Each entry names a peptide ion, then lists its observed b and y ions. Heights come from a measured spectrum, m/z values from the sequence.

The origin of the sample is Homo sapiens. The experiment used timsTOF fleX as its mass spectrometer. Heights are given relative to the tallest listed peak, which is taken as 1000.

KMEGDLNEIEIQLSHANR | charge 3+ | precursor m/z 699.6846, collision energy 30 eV
mz:854.934 | rel:1000 | assignment:y15++; mz:869.427 | rel:699 | assignment:b15++; mz:697.374 | rel:628 | assignment:y6; mz:700.840 | rel:628 | assignment:b12++;
mz:584.290 | rel:575 | assignment:y5; mz:674.318 | rel:531 | assignment:b6; mz:1159.530 | rel:487 | assignment:b10; mz:904.946 | rel:469 | assignment:b16++;
mz:580.269 | rel:460 | assignment:b10++; mz:788.361 | rel:442 | assignment:b7; mz:1180.643 | rel:372 | assignment:y10; mz:497.258 | rel:345 | assignment:y4;
mz:984.976 | rel:345 | assignment:y17++; mz:1067.559 | rel:292 | assignment:y9; mz:917.403 | rel:221 | assignment:b8; mz:1400.673 | rel:195 | assignment:b12;
mz:825.433 | rel:186 | assignment:y7; mz:938.517 | rel:186 | assignment:y8; mz:636.811 | rel:177 | assignment:b11++; mz:1272.614 | rel:159 | assignment:b11;
mz:561.234 | rel:97 | assignment:b5; mz:1030.487 | rel:97 | assignment:b9

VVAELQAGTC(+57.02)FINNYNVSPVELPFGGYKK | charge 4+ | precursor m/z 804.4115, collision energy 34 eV
mz:1093.568 | rel:1000 | assignment:y19++; mz:906.470 | rel:946 | assignment:y16++; mz:963.491 | rel:884 | assignment:y17++; mz:768.425 | rel:845 | assignment:b8;
mz:1234.683 | rel:760 | assignment:y11; mz:796.435 | rel:713 | assignment:y7; mz:767.917 | rel:690 | assignment:y14++; mz:617.845 | rel:667 | assignment:y11++;
mz:512.308 | rel:636 | assignment:b5; mz:1288.136 | rel:636 | assignment:y23++; mz:661.361 | rel:628 | assignment:y12++; mz:1224.107 | rel:628 | assignment:y21++;
mz:711.404 | rel:589 | assignment:b7; mz:869.473 | rel:566 | assignment:b9; mz:455.263 | rel:535 | assignment:y8++; mz:1173.583 | rel:457 | assignment:y20++;
mz:710.895 | rel:450 | assignment:y13++; mz:1038.562 | rel:434 | assignment:y9; mz:399.224 | rel:419 | assignment:b4; mz:552.314 | rel:411 | assignment:y5;
mz:699.382 | rel:403 | assignment:y6; mz:1137.630 | rel:388 | assignment:y10; mz:1252.618 | rel:380 | assignment:y22++; mz:275.208 | rel:364 | assignment:y2;
mz:849.448 | rel:341 | assignment:y15++; mz:1321.715 | rel:279 | assignment:y12; mz:1029.503 | rel:248 | assignment:b10; mz:1020.033 | rel:186 | assignment:y18++;
mz:640.366 | rel:178 | assignment:b6; mz:1697.890 | rel:178 | assignment:y15; mz:909.519 | rel:155 | assignment:y8; mz:1176.572 | rel:101 | assignment:b11;
mz:1289.656 | rel:85 | assignment:b12; mz:569.319 | rel:70 | assignment:y10++

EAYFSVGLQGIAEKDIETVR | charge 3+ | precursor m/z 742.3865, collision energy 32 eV
mz:857.970 | rel:1000 | assignment:y16++; mz:764.920 | rel:729 | assignment:y14++; mz:814.454 | rel:658 | assignment:y15++; mz:364.150 | rel:640 | assignment:b3;
mz:615.838 | rel:640 | assignment:y11++; mz:1013.036 | rel:631 | assignment:y18++; mz:931.505 | rel:585 | assignment:y17++; mz:736.409 | rel:541 | assignment:y13++;
mz:530.785 | rel:504 | assignment:y9++; mz:511.219 | rel:478 | assignment:b4; mz:861.441 | rel:478 | assignment:b16++; mz:1230.669 | rel:469 | assignment:y11;
mz:732.389 | rel:441 | assignment:y6; mz:1060.563 | rel:369 | assignment:y9; mz:504.278 | rel:324 | assignment:y4; mz:679.867 | rel:315 | assignment:y12++;
mz:989.526 | rel:306 | assignment:y8; mz:860.484 | rel:297 | assignment:y7; mz:598.251 | rel:216 | assignment:b5; mz:617.362 | rel:81 | assignment:y5

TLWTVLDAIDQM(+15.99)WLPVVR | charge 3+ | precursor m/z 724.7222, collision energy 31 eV
mz:470.309 | rel:1000 | assignment:y4; mz:601.334 | rel:927 | assignment:b5; mz:583.393 | rel:818 | assignment:y5; mz:1272.677 | rel:709 | assignment:y10;
mz:769.472 | rel:200 | assignment:y6

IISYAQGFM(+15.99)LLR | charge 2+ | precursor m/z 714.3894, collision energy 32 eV
mz:752.412 | rel:1000 | assignment:y6; mz:880.456 | rel:873 | assignment:b8; mz:676.366 | rel:679 | assignment:b6; mz:1027.492 | rel:500 | assignment:b9;
mz:1114.571 | rel:492 | assignment:y9; mz:548.308 | rel:478 | assignment:b5; mz:880.471 | rel:470 | assignment:y7; mz:288.203 | rel:455 | assignment:y2;
mz:695.391 | rel:455 | assignment:y5; mz:1201.603 | rel:425 | assignment:y10; mz:477.271 | rel:418 | assignment:b4; mz:548.323 | rel:313 | assignment:y4;
mz:314.207 | rel:269 | assignment:b3; mz:733.388 | rel:194 | assignment:b7; mz:1314.688 | rel:187 | assignment:y11; mz:401.287 | rel:164 | assignment:y3;
mz:951.508 | rel:82 | assignment:y8

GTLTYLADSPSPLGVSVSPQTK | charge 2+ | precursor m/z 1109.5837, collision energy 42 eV
mz:1296.716 | rel:1000 | assignment:y13; mz:473.272 | rel:883 | assignment:y4; mz:560.304 | rel:818 | assignment:y5; mz:922.452 | rel:766 | assignment:b9;
mz:649.356 | rel:727 | assignment:b6; mz:902.494 | rel:714 | assignment:y9; mz:1199.663 | rel:701 | assignment:y12; mz:720.393 | rel:688 | assignment:b7;
mz:1498.775 | rel:584 | assignment:y15; mz:659.372 | rel:559 | assignment:y6; mz:1106.536 | rel:442 | assignment:b11; mz:746.404 | rel:299 | assignment:y7;
mz:835.420 | rel:286 | assignment:b8; mz:1112.631 | rel:286 | assignment:y11; mz:1383.748 | rel:117 | assignment:y14; mz:1559.795 | rel:117 | assignment:b16

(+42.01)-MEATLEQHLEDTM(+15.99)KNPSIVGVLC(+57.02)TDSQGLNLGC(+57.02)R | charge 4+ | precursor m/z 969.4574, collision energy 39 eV
mz:1248.111 | rel:1000 | assignment:b22++; mz:1191.569 | rel:804 | assignment:b21++; mz:619.298 | rel:657 | assignment:y5; mz:1063.990 | rel:647 | assignment:b18++;
mz:915.406 | rel:608 | assignment:b15++; mz:1220.569 | rel:529 | assignment:y11; mz:1119.521 | rel:461 | assignment:y10; mz:789.404 | rel:392 | assignment:y7;
mz:1023.509 | rel:363 | assignment:y19++; mz:732.382 | rel:235 | assignment:y6; mz:1587.667 | rel:225 | assignment:b13; mz:1113.525 | rel:88 | assignment:b19++

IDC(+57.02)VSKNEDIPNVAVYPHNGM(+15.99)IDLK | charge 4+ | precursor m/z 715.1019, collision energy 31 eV
mz:651.829 | rel:1000 | assignment:y11++; mz:389.149 | rel:955 | assignment:b3; mz:687.348 | rel:843 | assignment:y12++; mz:1174.541 | rel:775 | assignment:b10;
mz:898.972 | rel:708 | assignment:y16++; mz:946.430 | rel:708 | assignment:b8; mz:531.232 | rel:697 | assignment:b9++; mz:793.903 | rel:596 | assignment:y14++;
mz:842.430 | rel:584 | assignment:y15++; mz:1061.457 | rel:540 | assignment:b9; mz:693.322 | rel:247 | assignment:b12++; mz:1203.583 | rel:236 | assignment:y10

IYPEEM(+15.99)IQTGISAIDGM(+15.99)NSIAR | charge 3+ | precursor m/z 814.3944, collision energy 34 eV
mz:992.483 | rel:1000 | assignment:y9; mz:879.399 | rel:858 | assignment:y8; mz:575.780 | rel:716 | assignment:y11++; mz:382.690 | rel:685 | assignment:y7++;
mz:496.745 | rel:685 | assignment:y9++; mz:277.155 | rel:551 | assignment:b2; mz:764.372 | rel:543 | assignment:y7; mz:446.272 | rel:536 | assignment:y4;
mz:1063.520 | rel:480 | assignment:y10; mz:1020.471 | rel:472 | assignment:b8; mz:779.328 | rel:449 | assignment:b6; mz:560.315 | rel:433 | assignment:y5;
mz:632.293 | rel:417 | assignment:b5; mz:354.179 | rel:402 | assignment:y6++; mz:1150.552 | rel:394 | assignment:y11; mz:892.412 | rel:378 | assignment:b7;
mz:831.928 | rel:362 | assignment:y16++; mz:532.264 | rel:354 | assignment:y10++; mz:632.322 | rel:283 | assignment:y12++; mz:707.350 | rel:205 | assignment:y6;
mz:1449.693 | rel:197 | assignment:b13; mz:775.386 | rel:157 | assignment:y15++; mz:1083.014 | rel:157 | assignment:y20++; mz:1121.518 | rel:94 | assignment:b9;
mz:1178.540 | rel:94 | assignment:b10; mz:660.832 | rel:79 | assignment:y13++; mz:711.356 | rel:71 | assignment:y14++

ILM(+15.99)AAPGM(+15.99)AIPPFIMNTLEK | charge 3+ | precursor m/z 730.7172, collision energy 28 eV
mz:516.285 | rel:1000 | assignment:b5; mz:374.211 | rel:930 | assignment:b3; mz:1189.629 | rel:859 | assignment:y10; mz:595.318 | rel:824 | assignment:y10++;
mz:1001.516 | rel:824 | assignment:b10; mz:888.432 | rel:403 | assignment:b9; mz:1092.576 | rel:351 | assignment:y9; mz:670.359 | rel:158 | assignment:b7

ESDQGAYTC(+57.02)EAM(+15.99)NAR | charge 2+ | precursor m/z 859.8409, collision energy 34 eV
mz:588.226 | rel:1000 | assignment:b6; mz:707.314 | rel:817 | assignment:y6; mz:968.392 | rel:803 | assignment:y8; mz:751.289 | rel:761 | assignment:b7;
mz:517.189 | rel:648 | assignment:b5; mz:460.167 | rel:578 | assignment:b4; mz:1131.456 | rel:352 | assignment:y9; mz:867.345 | rel:296 | assignment:y7;
mz:852.337 | rel:225 | assignment:b8